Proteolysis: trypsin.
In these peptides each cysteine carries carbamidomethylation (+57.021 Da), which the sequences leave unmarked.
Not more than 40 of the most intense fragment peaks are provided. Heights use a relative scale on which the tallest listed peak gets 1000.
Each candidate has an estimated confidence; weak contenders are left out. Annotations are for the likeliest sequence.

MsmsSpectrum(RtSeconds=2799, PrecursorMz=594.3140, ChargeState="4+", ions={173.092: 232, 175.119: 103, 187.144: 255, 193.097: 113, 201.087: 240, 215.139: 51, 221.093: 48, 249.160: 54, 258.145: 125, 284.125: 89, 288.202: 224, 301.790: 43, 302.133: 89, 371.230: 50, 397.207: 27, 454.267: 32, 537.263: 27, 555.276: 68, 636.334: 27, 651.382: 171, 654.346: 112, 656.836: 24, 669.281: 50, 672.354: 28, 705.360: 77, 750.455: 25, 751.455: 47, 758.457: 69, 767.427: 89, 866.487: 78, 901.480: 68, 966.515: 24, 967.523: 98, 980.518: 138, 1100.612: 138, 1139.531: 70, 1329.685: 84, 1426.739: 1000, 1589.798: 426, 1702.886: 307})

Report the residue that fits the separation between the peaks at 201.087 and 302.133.
The peaks are 101.046 apart, matching threonine (T) with residue mass 101.048.

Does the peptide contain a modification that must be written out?
No, none to report.

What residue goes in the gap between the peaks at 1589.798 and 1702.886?
The gap comes to 113.088. The residue that fits is leucine or isoleucine (L/I), residue mass 113.084.

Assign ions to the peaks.
173.092  a2
175.119  y1
187.144  internal-TI-CO
201.087  b2
215.139  internal-TI
258.145  internal-KE
284.125  b3-H2O
288.202  y2
302.133  b3
371.230  internal-KEL
397.207  b4-H2O
555.276  b6-H2O
654.346  b7-H2O
656.836  y11-NH3^2+
669.281  internal-PNDNLD
672.354  b7
705.360  y12-NH3^2+
758.457  y6
767.427  b8-H2O
901.480  y15^2+
980.518  y17^2+
1100.612  y9
1329.685  y11
1426.739  y12
1589.798  y13
1702.886  y14

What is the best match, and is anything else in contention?
AETISAVLYPNDNLDRGKELR [near certain, 99%]

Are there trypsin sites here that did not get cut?
Yes; the enzyme missed 2, after R16 and K18.

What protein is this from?
Alpha-1,4 glucan phosphorylase (SMACR_09126, A0A8S8ZGG3), residues 330 to 350.

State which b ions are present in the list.
b2, b3 and b7.

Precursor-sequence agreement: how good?
Expected m/z 594.3145; deviation -0.8 ppm.